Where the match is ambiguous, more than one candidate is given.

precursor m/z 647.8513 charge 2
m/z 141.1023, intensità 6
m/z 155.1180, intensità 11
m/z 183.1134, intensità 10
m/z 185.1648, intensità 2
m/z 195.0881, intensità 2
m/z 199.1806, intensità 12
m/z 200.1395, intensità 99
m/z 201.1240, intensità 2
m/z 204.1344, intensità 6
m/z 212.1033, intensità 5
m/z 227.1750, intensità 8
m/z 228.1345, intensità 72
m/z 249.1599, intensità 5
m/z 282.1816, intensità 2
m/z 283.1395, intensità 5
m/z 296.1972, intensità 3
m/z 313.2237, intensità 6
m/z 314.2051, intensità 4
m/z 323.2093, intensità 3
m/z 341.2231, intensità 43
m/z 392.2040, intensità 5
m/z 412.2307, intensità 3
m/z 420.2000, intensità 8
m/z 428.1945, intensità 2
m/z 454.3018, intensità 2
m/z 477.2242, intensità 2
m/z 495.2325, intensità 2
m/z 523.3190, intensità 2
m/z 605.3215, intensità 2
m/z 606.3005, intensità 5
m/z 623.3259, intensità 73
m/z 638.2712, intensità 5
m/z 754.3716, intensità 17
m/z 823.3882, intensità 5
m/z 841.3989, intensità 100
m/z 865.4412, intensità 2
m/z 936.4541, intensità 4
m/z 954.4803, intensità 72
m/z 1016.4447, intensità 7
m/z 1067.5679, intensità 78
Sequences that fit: {"NILISMPNAHGK": "confident"}
Mods: none
Elemental formula: C56H95N17O16S
Theoretical neutral mass: 1293.6863 Da
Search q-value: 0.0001
Measured neutral mass: 1293.688 Da
Peptide ends: one end was not made by the enzyme
Peak annotations: 841.3989 y8, 200.1395 a2, 1067.5679 y10, 623.3259 y6, 954.4803 y9, 228.1345 b2, 754.3716 y7, 199.1806 internal-IL-28, 183.1134 internal-IS-18, 227.1750 internal-IL, 420.2000 internal-PNAH, 204.1344 y2, 313.2237 a3, 606.3005 y6-17, 283.1395 internal-PNA, 212.1033 internal-PN, 823.3882 y8-18, 314.2051 internal-LIS, 323.2093 b3-18, 412.2307 y4, 296.1972 internal-LIS-18, 477.2242 internal-PNAHG, 454.3018 b4, 195.0881 internal-HG, 201.1240 internal-IS, 523.3190 b5-18

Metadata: The biological material was derived from Homo sapiens. The sample: strain: LS174T; material: colon epithelial cell line. The protein sample was treated with trypsin for digestion. The instrument was Q Exactive. The peak lists were processed by MaxQuant, which moves fragments of known charge to their 1+ m/z.